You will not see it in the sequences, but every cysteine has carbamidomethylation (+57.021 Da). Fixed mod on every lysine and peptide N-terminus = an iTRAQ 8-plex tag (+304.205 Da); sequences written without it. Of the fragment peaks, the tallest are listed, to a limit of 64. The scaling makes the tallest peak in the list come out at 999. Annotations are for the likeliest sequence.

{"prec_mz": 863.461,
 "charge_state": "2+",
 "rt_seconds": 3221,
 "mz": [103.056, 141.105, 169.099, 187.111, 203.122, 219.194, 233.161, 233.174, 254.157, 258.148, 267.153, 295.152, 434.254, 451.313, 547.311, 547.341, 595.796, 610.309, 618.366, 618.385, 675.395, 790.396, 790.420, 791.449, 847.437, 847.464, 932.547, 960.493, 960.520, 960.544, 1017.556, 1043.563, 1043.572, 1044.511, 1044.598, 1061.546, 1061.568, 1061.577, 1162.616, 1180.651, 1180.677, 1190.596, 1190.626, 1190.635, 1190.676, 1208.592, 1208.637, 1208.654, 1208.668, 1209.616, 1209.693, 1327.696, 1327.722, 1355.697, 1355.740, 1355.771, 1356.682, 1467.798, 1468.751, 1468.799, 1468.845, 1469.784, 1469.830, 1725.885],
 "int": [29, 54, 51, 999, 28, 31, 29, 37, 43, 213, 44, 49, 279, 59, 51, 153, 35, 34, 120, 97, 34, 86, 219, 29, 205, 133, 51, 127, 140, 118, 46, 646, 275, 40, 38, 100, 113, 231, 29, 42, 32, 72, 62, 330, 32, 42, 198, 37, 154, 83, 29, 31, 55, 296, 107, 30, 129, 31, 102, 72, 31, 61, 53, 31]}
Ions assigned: 187.111 y2 +PA | 258.148 y3 +A | 434.254 b1 +E | 547.341 b2 +I | 618.385 b3 +A | 675.395 b4 +G | 790.420 b5 +D | 847.437 b6 +G | 960.520 b7 +L | 1061.577 b8 +T | 1208.654 b9 +F | 1355.697 b10 +F | 1468.799 b11 +I | 1043.563 b8-H2O | 1190.635 b9-H2O | 1180.651 a9 | 1327.722 a10
Peptide call: EIAGDGLTFFIAPA
Confidence: 99%
Modifications: only the fixed ones
Molecular formula: C74[13C]7H124N17[15N]O23
Monoisotopic mass: 1724.9292 Da
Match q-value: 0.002
Source protein: Agglutinin (Ahy_B09g099017, A0A444XSM6)
Location: 113-126
Species: Arachis hypogaea
Neutral mass: 1724.907 Da
Residues the ladder does not order: P13-A14

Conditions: In terms of species, the sample is from Arachis hypogaea. The sample: run type: fraction series; material: shell; extract: high-pH reversed-phase peptide fraction; itraq channels: mixed treatment conditions. Digestion: trypsin. Note that the instrument was TripleTOF 5600.